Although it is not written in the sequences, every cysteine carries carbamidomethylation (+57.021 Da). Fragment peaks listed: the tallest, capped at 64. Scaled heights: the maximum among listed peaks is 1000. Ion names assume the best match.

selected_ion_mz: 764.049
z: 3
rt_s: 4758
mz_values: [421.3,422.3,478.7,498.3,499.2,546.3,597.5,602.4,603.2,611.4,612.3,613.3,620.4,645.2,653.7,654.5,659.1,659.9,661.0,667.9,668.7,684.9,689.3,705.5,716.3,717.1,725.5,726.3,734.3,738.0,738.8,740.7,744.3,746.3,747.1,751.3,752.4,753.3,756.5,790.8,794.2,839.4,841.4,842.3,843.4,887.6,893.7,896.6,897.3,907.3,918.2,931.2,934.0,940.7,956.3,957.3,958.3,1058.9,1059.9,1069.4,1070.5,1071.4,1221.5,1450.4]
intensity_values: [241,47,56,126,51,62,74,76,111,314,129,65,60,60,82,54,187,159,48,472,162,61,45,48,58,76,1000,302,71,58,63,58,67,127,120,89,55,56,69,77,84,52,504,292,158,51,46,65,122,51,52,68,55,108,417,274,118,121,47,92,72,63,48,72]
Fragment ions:
- y4, 498.3
- y6 +MD, 744.3
- y7 +P, 841.4
- y7++, 421.3
- y8 +D, 956.3
- y8++, 478.7
- y9 +L, 1069.4
- y11++ +GL, 620.4
- b7, 794.2
- b11, 1221.5
- b11++, 611.4
- b12++ +L, 667.9
- b13++ +D, 725.5
- b15++ +PM, 839.4
- b16++ +D, 897.3
- b19++ +PLL, 1058.9
- b12-H2O++ or b12-NH3++, 659.1
- y4 13C, 499.2
- y7 13C, 842.3
- y8 13C, 957.3
- y9 13C, 1070.5
Best match: EIHGENNWAGLLDPMDPLLR, good
Mods: none; Molecular formula: C101H156N28O31S; Share of listed intensity explained: 57%; Cleavages seen: 9 of 19; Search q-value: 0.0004

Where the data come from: The protease used was trypsin. Fragmentation mode: CID. Expect fragment mass errors of up to 0.5 m/z.